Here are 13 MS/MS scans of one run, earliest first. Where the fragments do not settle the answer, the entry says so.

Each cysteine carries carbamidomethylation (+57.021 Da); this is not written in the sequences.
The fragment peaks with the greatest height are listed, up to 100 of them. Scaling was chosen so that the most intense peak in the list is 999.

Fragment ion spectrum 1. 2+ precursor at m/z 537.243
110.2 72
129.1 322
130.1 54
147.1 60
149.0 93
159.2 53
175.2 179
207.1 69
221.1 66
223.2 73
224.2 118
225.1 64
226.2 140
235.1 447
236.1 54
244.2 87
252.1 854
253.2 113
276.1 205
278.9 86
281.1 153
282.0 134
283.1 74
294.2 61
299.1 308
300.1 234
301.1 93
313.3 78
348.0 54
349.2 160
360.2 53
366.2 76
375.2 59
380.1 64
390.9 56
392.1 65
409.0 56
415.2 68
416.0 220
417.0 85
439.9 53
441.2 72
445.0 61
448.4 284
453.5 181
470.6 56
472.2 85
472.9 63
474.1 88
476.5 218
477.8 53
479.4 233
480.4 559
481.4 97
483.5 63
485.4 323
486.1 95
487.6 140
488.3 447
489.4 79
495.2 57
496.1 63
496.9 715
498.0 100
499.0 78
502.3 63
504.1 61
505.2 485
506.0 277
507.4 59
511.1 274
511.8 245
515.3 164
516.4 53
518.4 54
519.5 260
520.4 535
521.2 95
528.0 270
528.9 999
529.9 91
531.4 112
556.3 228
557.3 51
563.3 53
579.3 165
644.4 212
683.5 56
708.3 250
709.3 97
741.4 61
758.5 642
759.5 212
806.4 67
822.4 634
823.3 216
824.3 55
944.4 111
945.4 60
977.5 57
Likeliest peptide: NHNEGM[+15.9949]VTR
Assignment confidence: 99%
Identified fragments: b2 252.1 | y7 822.4 | y8²⁺ 480.4 | b2-NH3 235.1 | y6 708.3 | y7 M+1 823.3 | y2 276.1 | y1 175.2 | y5 579.3 | b3-NH3 349.2 | a2 224.2 | y6 M+1 709.3 | b3 366.2 | immonium H 110.2 | y3 375.2 | b4 495.2 | b3-H2O 348.0

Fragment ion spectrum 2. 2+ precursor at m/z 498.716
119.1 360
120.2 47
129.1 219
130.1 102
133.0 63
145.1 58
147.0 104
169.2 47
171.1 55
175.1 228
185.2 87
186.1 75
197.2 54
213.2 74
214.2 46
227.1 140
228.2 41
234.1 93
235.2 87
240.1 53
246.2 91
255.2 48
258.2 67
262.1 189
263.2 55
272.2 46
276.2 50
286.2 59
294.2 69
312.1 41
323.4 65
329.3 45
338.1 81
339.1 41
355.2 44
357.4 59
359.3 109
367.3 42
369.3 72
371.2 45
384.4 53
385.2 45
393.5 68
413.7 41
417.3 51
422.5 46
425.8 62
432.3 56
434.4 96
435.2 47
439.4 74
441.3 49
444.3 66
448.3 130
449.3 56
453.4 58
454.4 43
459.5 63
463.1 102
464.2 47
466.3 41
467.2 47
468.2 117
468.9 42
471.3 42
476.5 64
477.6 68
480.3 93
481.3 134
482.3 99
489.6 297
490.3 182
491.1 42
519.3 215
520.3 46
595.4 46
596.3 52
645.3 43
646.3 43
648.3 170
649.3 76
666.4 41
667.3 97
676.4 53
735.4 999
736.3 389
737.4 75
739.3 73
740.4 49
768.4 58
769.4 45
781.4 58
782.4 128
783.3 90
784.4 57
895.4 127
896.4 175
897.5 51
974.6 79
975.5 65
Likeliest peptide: TCSECLAR
Assignment confidence: 99%
Identified fragments: y6 735.4 | y6 M+1 736.3 | p-H2O²⁺ 489.6 | y1 175.1 | y4 519.3 | b2 262.1 | y5 648.3 | y7²⁺ 448.3 | y7 895.4 | y3 359.3 | a2 234.1 | y2 246.2 | y5 M+1 649.3 | y4 M+1 520.3

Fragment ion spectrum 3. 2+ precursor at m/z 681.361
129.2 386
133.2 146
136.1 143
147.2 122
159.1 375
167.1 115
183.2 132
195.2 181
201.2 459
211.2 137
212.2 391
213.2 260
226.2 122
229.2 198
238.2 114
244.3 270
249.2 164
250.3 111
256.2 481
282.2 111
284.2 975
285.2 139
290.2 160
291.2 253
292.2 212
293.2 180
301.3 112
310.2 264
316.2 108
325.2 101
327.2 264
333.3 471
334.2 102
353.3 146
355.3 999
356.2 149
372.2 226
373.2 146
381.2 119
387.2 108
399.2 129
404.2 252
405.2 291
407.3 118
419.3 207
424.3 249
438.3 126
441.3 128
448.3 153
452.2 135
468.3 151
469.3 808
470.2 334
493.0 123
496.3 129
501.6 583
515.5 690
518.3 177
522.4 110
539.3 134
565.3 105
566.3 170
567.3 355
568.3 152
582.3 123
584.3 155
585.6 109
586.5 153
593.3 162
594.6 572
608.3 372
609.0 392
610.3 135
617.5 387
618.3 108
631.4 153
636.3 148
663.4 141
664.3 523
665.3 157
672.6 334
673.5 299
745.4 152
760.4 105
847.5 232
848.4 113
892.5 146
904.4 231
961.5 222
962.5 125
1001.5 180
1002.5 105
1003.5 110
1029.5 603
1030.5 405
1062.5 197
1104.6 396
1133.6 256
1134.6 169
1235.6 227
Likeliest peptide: KYRPAEFHWK
Assignment confidence: 99%
Identified fragments: b8²⁺ 515.5 | b8 1029.5 | y2 333.3 | b8 M+1 1030.5 | y4 or y9²⁺ 617.5 | y1-H2O 129.2 | immonium W 159.1 | b9²⁺ or y9-H2O²⁺ 608.3 | p-H2O²⁺ 672.6 | b3 448.3 | b6 745.4 | b7 892.5 | immonium Y 136.1 | y3-H2O 452.2 | y1 147.2

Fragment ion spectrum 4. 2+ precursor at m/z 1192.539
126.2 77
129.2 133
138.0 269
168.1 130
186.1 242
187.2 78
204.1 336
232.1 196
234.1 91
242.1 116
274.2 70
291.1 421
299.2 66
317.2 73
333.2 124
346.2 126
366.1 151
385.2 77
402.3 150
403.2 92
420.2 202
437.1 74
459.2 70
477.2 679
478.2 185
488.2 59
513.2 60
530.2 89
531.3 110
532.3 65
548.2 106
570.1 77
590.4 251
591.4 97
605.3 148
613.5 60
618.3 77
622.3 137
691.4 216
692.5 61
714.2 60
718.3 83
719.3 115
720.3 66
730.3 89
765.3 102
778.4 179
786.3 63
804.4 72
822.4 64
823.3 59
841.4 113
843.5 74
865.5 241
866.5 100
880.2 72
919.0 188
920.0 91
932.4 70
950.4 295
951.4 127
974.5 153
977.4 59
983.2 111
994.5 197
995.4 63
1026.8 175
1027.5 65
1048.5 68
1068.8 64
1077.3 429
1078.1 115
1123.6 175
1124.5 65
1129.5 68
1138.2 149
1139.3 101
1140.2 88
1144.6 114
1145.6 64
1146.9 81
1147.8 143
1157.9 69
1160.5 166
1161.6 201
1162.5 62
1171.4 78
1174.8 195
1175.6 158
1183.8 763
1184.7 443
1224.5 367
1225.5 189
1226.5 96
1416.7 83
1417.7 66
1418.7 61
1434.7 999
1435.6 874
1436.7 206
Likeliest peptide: ACTSQGCGKPITEESSTLGEGSK
Assignment confidence: 99%
Identified fragments: y14 1434.7 | y14 M+1 1435.6 | p-H2O²⁺ 1183.8 | y5 477.2 | y21²⁺ 1077.3 | y3 291.1 | y12 1224.5 | a2 204.1 | b9 950.4 | y6 590.4 | y9 865.5 | y7 691.4 | y4 or b4 420.2 | y10 994.5 | b2 232.1 | y12 M+1 1225.5 | y18²⁺ 919.0 | y5 M+1 478.2 | y8 778.4 | y20²⁺ 1026.8 | y11 1123.6 | b11 1160.5 | y4-H2O or b4-H2O 402.3 | b6 605.3 | y1-H2O 129.2 | b9 M+1 951.4 | b3 333.2 | y19²⁺ or b19²⁺ 983.2 | b5-NH3 531.3 | b5 548.2 | b7 765.3 | y9 M+1 866.5 | y6 M+1 591.4 | y2 234.1 | b5-H2O 530.2 | y14-H2O 1416.7 | b8-H2O 804.4 | y5-H2O 459.2 | b9-H2O 932.4 | y3-NH3 274.2 | y11 M+1 1124.5 | b8 822.4 | y10 M+1 995.4 | y7 M+1 692.5 | y10-NH3 977.4

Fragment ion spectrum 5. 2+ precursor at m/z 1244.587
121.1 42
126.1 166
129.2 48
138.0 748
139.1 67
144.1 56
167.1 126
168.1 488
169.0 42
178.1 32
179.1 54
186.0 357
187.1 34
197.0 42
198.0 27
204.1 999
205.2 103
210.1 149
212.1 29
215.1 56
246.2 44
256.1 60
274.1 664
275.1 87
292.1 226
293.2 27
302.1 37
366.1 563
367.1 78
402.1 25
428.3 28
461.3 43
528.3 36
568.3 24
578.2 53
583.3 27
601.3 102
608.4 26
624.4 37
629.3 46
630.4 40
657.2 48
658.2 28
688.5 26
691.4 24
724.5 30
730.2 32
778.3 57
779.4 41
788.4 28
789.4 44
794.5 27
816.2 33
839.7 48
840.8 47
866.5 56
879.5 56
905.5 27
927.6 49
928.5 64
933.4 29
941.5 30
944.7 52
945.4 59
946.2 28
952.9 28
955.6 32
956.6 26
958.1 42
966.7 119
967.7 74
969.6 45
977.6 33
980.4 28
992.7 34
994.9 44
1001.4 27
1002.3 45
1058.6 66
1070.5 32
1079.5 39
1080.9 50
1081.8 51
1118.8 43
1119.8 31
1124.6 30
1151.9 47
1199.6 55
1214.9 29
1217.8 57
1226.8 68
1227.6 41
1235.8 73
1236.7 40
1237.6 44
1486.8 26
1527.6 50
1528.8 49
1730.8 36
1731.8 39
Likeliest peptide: GEADDLKSEGPYFSLTSTEQSVK
Assignment confidence: 90%
Identified fragments: b6 601.3 | y11 1226.8 | b9-NH3 928.5 | b9 945.4 | y7 778.3 | y8 879.5 | y1-H2O 129.2 | y2 246.2 | y4 461.3 | y10 1079.5 | a8 788.4 | b6-H2O 583.3 | y13 1486.8 | y6 691.4

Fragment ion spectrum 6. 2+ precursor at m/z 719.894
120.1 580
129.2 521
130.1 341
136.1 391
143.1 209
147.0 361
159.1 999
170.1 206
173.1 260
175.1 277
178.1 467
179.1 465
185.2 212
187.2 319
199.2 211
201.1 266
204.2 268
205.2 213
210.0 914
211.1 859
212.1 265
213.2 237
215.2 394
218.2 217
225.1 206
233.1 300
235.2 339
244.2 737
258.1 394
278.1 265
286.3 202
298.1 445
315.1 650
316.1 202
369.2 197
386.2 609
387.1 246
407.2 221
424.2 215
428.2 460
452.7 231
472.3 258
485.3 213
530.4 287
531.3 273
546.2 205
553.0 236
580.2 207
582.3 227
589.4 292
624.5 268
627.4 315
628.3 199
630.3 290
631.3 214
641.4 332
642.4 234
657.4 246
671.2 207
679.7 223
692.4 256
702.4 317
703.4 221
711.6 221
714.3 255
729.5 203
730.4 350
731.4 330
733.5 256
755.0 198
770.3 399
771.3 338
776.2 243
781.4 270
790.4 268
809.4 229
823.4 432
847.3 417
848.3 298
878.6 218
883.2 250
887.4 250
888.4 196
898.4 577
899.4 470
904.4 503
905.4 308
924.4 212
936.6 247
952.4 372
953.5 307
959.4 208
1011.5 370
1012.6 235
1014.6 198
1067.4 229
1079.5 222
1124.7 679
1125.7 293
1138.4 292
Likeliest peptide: WQLIQEGVVPNR
Assignment confidence: 99%
Identified fragments: y10 1124.7 | b2 315.1 | y3 386.2 | y8 898.4 | b3 428.2 | b2-NH3 298.1 | y7 770.3 | y9 1011.5 | y6 641.4 | y10 M+1 1125.7 | y1 175.1 | b6-NH3 781.4 | y9 M+1 1012.6 | y4 485.3

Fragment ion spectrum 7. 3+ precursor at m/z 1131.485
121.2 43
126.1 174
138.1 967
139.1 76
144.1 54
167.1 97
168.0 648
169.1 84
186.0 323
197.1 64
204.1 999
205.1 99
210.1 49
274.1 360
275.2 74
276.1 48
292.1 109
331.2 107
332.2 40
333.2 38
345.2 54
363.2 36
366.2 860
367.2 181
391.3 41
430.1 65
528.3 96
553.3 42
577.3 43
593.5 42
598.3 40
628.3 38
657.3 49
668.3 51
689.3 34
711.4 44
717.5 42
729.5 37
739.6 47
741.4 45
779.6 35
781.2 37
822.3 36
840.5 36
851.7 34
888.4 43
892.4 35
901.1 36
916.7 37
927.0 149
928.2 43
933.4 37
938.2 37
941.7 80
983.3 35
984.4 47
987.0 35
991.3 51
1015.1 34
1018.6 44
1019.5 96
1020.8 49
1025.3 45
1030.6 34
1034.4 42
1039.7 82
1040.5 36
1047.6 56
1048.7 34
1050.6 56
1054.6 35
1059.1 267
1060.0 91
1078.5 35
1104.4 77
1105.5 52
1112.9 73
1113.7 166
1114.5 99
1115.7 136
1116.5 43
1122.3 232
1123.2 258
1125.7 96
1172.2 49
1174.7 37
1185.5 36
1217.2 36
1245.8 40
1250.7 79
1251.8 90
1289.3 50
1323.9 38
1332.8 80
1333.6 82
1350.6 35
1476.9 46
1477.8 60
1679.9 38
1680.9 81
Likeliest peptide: CDGPLSVSSFILPHRPDNEESCNSSEDESK
Assignment confidence: 90%
Identified fragments: y18²⁺ 1059.1 | y19²⁺ 1115.7 | b3²⁺ 167.1 | y9²⁺ 528.3 | p-H2O³⁺ 1125.7 | y23²⁺ 1332.8 | b4 430.1 | y3-H2O 345.2 | y22²⁺ 1289.3 | y20²⁺ 1172.2 | b7-H2O 711.4 | y21²⁺ 1245.8 | y7 781.2 | y3 363.2

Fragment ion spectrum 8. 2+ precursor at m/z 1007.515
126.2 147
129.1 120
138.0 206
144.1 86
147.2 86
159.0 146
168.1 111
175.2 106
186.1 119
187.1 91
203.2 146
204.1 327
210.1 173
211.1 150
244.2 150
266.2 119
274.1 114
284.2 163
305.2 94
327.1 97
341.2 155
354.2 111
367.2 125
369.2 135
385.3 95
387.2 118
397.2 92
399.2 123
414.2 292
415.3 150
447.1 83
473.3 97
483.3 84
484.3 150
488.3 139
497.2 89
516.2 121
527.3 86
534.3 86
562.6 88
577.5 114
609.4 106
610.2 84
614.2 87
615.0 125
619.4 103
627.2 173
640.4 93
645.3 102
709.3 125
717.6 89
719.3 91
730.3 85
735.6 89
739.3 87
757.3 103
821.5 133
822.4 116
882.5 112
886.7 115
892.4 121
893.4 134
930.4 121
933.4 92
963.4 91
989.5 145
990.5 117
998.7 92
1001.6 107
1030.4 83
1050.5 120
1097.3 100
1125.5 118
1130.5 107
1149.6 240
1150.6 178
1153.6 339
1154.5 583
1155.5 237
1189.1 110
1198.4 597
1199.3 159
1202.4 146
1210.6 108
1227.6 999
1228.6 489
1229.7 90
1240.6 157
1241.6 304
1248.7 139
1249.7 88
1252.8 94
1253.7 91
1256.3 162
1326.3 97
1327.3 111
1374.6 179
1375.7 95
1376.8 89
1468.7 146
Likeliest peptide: SHEFHAINGMIYSLPGLK
Assignment confidence: 85%
Identified fragments: y4 414.2 | b6 709.3 | y1-H2O 129.1 | b3 354.2 | y4-NH3 397.2 | p-H2O²⁺ 998.7 | y6 614.2 | y1 147.2 | y5 527.3 | b4-H2O 483.3

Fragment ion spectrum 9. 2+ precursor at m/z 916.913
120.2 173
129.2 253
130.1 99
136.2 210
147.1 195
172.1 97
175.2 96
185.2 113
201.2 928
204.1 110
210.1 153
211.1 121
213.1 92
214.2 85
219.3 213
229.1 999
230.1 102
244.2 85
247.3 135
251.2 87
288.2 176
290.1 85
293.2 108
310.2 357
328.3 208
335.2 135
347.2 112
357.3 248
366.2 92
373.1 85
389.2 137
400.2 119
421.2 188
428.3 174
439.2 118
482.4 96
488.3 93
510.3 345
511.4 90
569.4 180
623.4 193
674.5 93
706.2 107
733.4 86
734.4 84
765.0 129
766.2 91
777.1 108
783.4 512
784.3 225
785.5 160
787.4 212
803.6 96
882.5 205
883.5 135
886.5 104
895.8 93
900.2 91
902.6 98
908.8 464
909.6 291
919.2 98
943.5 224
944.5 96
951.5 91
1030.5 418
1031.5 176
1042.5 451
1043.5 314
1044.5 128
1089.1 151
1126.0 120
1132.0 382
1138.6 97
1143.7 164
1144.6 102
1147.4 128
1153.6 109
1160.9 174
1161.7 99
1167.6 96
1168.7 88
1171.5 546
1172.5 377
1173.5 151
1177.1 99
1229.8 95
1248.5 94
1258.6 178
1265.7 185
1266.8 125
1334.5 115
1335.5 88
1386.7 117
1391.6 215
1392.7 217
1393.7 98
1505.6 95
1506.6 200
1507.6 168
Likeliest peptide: DLVNGYECVCLAEYK
Assignment confidence: 99%
Identified fragments: b2 229.1 | a2 201.2 | y9 1171.5 | y6 783.4 | p-NH3²⁺ 908.8 | y8 1042.5 | y9 M+1 1172.5 | y2 310.2 | y4 510.3 | y8 M+1 1043.5 | y6 M+1 784.3 | y11 M+1 1392.7 | y11 1391.6 | immonium Y 136.2 | b3 328.3 | y7 882.5 | b13-NH3 1506.6 | y1 147.1 | y5 623.4 | y3-H2O 421.2 | b13-NH3 M+1 1507.6 | y7 M+1 883.5 | y3 439.2 | y10 1334.5 | y12 1505.6 | b8 951.5 | y4 M+1 511.4 | y10 M+1 1335.5

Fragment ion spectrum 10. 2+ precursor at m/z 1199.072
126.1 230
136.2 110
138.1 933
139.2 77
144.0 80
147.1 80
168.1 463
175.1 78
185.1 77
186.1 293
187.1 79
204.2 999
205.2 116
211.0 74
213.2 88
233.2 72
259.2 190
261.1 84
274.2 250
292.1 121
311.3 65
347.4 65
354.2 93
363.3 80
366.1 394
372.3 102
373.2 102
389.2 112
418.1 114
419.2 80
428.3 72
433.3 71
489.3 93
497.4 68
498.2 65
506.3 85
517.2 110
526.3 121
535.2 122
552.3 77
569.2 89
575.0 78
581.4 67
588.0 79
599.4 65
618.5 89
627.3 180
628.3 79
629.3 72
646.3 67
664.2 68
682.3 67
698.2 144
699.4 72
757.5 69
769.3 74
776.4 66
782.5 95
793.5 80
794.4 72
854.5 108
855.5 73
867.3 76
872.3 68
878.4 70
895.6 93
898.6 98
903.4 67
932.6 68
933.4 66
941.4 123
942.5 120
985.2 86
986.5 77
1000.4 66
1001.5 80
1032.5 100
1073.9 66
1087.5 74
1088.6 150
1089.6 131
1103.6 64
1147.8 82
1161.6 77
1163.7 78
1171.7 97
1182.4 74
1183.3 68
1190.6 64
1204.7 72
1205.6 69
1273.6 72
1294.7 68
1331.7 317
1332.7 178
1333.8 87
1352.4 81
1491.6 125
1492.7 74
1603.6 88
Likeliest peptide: EEIYFLNTNNAFSGVATYTDK
Assignment confidence: 90%
Identified fragments: b2 259.2 | y5 627.3 | y10 1088.6 | y6 698.2 | y10 M+1 1089.6 | y9 941.4 | b4 535.2 | y4 526.3 | immonium Y 136.2 | b4-H2O 517.2 | y8 854.5 | b3 372.3 | b3-H2O 354.2 | y3 363.3 | y1 147.1 | y5 M+1 628.3 | y8 M+1 855.5 | y12 1273.6 | b5 682.3

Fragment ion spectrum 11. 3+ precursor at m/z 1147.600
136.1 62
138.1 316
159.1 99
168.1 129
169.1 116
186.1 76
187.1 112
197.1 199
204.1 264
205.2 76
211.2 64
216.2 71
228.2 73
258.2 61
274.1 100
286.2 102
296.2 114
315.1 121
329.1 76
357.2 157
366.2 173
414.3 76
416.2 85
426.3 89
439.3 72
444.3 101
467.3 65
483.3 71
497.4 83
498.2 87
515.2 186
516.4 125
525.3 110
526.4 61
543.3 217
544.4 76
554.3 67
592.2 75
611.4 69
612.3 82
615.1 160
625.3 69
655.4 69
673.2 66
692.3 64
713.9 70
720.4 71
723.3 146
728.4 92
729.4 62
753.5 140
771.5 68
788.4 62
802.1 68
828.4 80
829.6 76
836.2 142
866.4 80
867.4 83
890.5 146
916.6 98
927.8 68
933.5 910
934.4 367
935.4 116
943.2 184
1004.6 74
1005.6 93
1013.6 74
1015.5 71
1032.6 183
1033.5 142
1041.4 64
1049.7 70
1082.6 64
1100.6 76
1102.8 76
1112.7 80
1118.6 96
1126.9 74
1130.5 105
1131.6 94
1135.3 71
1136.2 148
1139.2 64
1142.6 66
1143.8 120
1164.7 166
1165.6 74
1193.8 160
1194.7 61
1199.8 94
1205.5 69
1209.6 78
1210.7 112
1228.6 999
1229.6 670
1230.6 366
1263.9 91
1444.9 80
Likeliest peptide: VEGAWPLIDNNYLSVQVTNVPVVPGSSATATNK
Assignment confidence: 90%
Identified fragments: y13 1228.6 | y10 933.5 | y13 M+1 1229.6 | y10 M+1 934.4 | b5 543.3 | y11 1032.6 | y23-H2O²⁺ 1164.7 | y13²⁺ 615.1 | b4 357.2 | y11 M+1 1033.5 | b7 753.5 | y13-H2O 1210.7 | b5-H2O 525.3 | b3 286.2 | immonium W 159.1 | y4-NH3 416.2 | a6 612.3 | b8 866.4 | b11 1209.6 | b5 M+1 544.4 | y11-NH3 1015.5 | y10²⁺ 467.3 | b2-H2O 211.2 | y7 692.3 | immonium Y 136.1 | a3 258.2

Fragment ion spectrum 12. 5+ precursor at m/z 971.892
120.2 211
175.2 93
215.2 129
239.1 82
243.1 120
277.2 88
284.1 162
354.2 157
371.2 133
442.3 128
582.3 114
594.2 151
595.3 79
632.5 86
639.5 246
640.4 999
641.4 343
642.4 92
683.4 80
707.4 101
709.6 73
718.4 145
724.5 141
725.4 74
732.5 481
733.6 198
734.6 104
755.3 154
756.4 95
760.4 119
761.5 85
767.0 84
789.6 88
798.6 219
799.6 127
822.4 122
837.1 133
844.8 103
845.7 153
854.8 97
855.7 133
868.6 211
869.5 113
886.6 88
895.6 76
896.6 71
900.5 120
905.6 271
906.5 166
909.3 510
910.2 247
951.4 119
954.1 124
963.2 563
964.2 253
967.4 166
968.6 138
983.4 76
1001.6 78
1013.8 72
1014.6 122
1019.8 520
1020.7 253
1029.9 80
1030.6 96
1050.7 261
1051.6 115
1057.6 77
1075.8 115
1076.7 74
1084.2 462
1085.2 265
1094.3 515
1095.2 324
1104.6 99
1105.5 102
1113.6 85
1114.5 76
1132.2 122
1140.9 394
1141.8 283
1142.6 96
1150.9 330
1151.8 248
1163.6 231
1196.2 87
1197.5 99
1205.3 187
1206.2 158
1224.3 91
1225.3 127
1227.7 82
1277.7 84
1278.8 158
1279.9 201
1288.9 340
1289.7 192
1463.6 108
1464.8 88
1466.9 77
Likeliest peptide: FGQEQCVQWLHLLSLSVVCCIFITQPLMVCLM[+15.9949]ALGFAWKR
Assignment confidence: 60%
Identified fragments: y17²⁺ 1019.8 | b9 1163.6 | immonium F 120.2 | b21²⁺ 1279.9 | y5²⁺ 354.2 | y5 707.4 | y1 175.2 | b17²⁺ 1013.8

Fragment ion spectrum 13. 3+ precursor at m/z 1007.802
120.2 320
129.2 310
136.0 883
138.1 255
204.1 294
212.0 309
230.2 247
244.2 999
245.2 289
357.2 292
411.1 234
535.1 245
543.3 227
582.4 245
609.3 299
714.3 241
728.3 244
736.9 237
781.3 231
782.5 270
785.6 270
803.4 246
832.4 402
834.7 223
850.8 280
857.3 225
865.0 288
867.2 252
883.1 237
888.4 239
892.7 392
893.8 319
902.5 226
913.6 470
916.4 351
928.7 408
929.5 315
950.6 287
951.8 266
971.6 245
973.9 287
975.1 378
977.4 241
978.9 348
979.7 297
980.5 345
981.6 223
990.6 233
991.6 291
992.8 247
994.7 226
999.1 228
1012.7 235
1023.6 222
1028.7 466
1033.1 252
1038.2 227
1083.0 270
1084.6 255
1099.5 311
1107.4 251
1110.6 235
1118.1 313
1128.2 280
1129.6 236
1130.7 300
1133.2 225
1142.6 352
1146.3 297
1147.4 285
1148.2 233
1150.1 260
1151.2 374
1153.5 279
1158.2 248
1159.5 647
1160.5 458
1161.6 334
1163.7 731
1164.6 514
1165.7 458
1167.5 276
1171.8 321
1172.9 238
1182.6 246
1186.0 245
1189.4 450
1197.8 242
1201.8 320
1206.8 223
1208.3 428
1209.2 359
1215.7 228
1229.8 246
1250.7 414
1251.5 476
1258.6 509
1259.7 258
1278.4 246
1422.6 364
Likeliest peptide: LSGTGFTWQDDYTQYVMDQELADLPK
Assignment confidence: 90%
Identified fragments: y2 244.2 | immonium Y 136.0 | y10 1159.5 | y11 1258.6 | y8 913.6 | y9 1028.7 | y10 M+1 1160.5 | b8-H2O 832.4 | immonium F 120.2 | y1-H2O 129.2 | y3 357.2 | y7 785.6 | y11 M+1 1259.7 | a3 230.2 | b13²⁺ 736.9 | y5 543.3

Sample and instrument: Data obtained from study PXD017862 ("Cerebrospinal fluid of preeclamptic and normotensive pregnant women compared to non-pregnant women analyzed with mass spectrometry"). Sample species: Homo sapiens. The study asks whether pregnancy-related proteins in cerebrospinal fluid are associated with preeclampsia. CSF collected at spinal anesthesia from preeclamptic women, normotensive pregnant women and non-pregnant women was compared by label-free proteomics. The digesting enzyme was trypsin. Acquisition was done on Orbitrap Fusion Lumos. MS2 resolution: low (0.5 m/z tolerance).